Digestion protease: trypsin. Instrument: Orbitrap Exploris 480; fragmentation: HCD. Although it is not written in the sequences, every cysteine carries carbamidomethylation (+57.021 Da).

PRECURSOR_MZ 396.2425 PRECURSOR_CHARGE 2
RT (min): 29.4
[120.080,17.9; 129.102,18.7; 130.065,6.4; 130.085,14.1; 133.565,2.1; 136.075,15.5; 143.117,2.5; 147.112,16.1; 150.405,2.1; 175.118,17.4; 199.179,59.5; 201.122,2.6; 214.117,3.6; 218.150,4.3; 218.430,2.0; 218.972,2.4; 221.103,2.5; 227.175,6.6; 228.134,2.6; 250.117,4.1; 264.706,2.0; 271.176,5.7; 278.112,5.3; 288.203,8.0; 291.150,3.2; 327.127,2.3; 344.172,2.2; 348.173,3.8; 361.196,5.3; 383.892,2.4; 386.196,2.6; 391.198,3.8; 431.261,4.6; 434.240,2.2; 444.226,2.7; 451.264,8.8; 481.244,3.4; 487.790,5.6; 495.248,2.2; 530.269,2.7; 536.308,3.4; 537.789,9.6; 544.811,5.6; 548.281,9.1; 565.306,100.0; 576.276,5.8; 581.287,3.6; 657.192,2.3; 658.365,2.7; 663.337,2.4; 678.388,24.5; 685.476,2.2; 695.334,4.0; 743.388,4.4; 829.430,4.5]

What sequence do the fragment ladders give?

Neutral mass 790.470 Da (precursor m/z 396.2425, 2+).

The y series goes from the C-terminus, and its starting value is water plus a proton (19.018):
y1 175.118: +156.100 = R
y2 288.203: +113.085 = L/I
y3 451.264: +163.061 = Y
y(n) 565.306: +114.042 = a gap consistent with N, or G + G
y(n) 678.388: +113.082 = L/I
What remains between the final y ion and the whole peptide (MH+)? 113.09 = L/I

These steps get as far as LL{114.042}YLR, leaving the gaps open. Leu and Ile weigh the same, so both are written L.

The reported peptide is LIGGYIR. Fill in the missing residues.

GG accounts for the 114.042 gap (calc. 114.043).
Total: 790.470 Da calculated, 790.470 Da from the precursor.

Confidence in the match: good
Annotated peaks:
imm(Y): 136.075
y(1): 175.118
a(2): 199.179
b(2): 227.175
int. IGG: 228.134
y(2)-NH3: 271.176
int. GGY: 278.112
y(2): 288.203
int. IGGY: 391.198
y(3)-NH3: 434.240
y(3): 451.264
y(5)-NH3: 548.281
y(5): 565.306
y(6): 678.388